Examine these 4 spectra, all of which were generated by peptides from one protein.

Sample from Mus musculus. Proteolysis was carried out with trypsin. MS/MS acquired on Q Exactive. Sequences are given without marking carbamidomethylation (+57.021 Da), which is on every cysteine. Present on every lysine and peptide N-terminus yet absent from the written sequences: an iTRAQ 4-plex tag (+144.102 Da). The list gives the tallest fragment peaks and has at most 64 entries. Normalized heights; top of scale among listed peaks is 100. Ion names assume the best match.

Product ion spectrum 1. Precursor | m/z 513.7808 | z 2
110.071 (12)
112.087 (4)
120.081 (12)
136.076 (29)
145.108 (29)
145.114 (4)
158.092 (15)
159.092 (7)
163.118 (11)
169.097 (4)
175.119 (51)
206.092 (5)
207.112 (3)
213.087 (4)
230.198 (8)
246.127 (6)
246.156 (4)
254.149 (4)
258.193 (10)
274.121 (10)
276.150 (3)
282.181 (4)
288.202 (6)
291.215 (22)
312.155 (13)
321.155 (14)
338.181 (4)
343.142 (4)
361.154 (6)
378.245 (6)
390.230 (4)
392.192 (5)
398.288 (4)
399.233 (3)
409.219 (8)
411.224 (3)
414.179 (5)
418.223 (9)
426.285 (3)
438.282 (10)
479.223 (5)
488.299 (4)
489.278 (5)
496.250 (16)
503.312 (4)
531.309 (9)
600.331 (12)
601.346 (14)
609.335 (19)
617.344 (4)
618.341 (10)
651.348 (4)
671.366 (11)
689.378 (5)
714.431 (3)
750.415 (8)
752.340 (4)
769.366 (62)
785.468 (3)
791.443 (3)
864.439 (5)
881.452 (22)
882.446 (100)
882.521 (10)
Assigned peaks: {"112.087": "imm(R-NH3)", "136.076": "imm(Y)", "145.108": "whole tag", "158.092": "y1-NH3+", "175.119": "y1+", "230.198": "a1+", "246.127": "int(CL-CO)", "258.193": "b1+", "274.121": "int(CL)", "321.155": "y2-NH3+", "338.181": "y2+", "343.142": "int(CLS-H2O)", "361.154": "int(CLS)", "390.230": "a2+", "392.192": "y3-NH3+", "409.219": "y3+", "418.223": "b2+", "479.223": "y4-NH3+", "496.250": "y4+", "503.312": "a3+", "531.309": "b3+", "600.331": "b4-H2O+", "609.335": "y5+", "618.341": "b4+", "671.366": "b5-H2O+", "689.378": "b5+", "752.340": "y6-NH3+", "769.366": "y6+"}
Rank 1: LCLSAYR [99%]

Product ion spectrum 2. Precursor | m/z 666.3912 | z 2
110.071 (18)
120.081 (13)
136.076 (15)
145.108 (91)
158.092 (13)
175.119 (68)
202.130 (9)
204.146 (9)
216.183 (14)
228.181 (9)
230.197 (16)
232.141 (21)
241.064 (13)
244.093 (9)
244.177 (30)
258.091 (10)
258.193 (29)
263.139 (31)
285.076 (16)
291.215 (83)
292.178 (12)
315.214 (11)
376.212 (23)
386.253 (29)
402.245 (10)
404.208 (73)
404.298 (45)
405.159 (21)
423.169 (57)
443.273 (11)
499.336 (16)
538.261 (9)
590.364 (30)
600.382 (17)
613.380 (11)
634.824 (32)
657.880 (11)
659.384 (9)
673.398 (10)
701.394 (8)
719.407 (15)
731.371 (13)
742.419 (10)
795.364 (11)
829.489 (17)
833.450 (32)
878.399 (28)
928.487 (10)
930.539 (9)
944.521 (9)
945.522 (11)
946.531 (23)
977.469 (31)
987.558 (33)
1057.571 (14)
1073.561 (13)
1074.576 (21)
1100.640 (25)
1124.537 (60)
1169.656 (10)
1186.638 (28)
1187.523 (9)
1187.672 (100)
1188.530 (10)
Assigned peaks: {"145.108": "whole tag", "230.197": "a1+", "258.193": "b1+", "291.215": "y1+", "386.253": "b2+", "404.298": "y2+", "499.336": "b3+", "590.364": "y4+", "613.380": "b4+", "657.880": "parent-NH3++", "701.394": "y5-H2O+", "719.407": "y5+", "742.419": "b5+", "833.450": "y6+", "928.487": "b7+", "946.531": "y7+", "1057.571": "y8-NH3+"}
Rank 1: LQLNEGELK [99%]

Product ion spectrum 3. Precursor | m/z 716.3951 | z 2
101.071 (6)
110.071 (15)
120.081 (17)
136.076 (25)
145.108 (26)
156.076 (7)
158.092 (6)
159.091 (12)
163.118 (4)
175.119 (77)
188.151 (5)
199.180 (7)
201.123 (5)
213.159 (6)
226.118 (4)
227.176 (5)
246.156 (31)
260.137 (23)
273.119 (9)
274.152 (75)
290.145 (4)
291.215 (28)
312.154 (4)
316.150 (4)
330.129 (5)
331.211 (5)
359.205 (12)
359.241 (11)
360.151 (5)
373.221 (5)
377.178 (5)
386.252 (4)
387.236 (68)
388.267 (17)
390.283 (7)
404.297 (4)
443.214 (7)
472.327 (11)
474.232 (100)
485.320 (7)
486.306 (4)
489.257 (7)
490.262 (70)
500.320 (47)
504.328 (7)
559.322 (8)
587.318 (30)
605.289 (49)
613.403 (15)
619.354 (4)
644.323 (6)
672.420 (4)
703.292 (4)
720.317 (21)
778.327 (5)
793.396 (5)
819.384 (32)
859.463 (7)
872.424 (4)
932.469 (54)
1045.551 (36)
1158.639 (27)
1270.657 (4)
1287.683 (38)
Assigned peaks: {"145.108": "whole tag", "158.092": "y1-NH3+", "175.119": "y1+", "199.180": "int(II-CO)", "201.123": "int(LS)", "213.159": "int(LV)", "227.176": "int(II)", "246.156": "a1+", "273.119": "y2-NH3+", "274.152": "b1+", "290.145": "y2+", "316.150": "int(DLS)", "330.129": "int(VDD)", "359.241": "a2+", "360.151": "y3-NH3+", "377.178": "y3+", "387.236": "b2+", "443.214": "int(LVDD)", "472.327": "a3+", "490.262": "y4+", "500.320": "b3+", "605.289": "y5+", "613.403": "b4+", "703.292": "y6-NH3+", "720.317": "y6+", "819.384": "y7+", "932.469": "y8+", "1045.551": "y9+", "1158.639": "y10+"}
Rank 1: EIILVDDLSDR [99%]

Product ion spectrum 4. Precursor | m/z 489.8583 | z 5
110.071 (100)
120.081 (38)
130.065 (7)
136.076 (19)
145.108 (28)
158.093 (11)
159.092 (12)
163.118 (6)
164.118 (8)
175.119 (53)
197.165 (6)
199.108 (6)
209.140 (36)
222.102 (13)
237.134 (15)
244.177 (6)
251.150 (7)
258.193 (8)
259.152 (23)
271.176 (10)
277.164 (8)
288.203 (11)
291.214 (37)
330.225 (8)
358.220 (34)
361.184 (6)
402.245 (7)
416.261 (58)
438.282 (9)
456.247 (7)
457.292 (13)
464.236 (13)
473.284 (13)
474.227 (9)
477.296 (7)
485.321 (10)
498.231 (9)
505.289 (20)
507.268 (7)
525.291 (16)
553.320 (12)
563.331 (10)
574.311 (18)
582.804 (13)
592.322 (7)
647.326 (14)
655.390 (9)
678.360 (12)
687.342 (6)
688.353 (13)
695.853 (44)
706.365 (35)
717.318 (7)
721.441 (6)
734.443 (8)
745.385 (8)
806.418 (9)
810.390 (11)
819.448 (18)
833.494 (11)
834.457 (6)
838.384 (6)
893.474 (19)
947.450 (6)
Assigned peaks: {"110.071": "imm(H)", "120.081": "imm(F)", "145.108": "whole tag", "158.093": "y1-NH3+", "159.092": "imm(W)", "175.119": "y1+", "209.140": "int(HV-CO)", "237.134": "int(HV)", "251.150": "int(LH)", "259.152": "b1+", "271.176": "y2-NH3+", "277.164": "y5++", "288.203": "y2+", "330.225": "a2+", "358.220": "b2+", "416.261": "y4+", "464.236": "y12+++", "477.296": "a3+", "498.231": "int(PEDR)", "505.289": "b3+", "525.291": "y9++", "553.320": "y5+", "574.311": "b4-H2O+", "582.804": "y10++", "592.322": "b4+", "647.326": "y11++", "687.342": "y12-NH3++", "688.353": "b5-H2O+", "695.853": "y12++", "706.365": "b5+", "745.385": "y13++", "819.448": "b6+", "893.474": "y8+"}
Rank 1: NVFSNLHVPEDRPGWHGAIR [99%]

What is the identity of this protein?
Polypeptide N-acetylgalactosaminyltransferase 4 (Galnt4, O08832).

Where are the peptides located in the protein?
LQLNEGELK (83-91), EIILVDDLSDR (169-179), NVFSNLHVPEDRPGWHGAIR (430-449), LCLSAYR (546-552).

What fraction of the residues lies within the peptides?
They account for 47 of the protein's 578 residues (8%).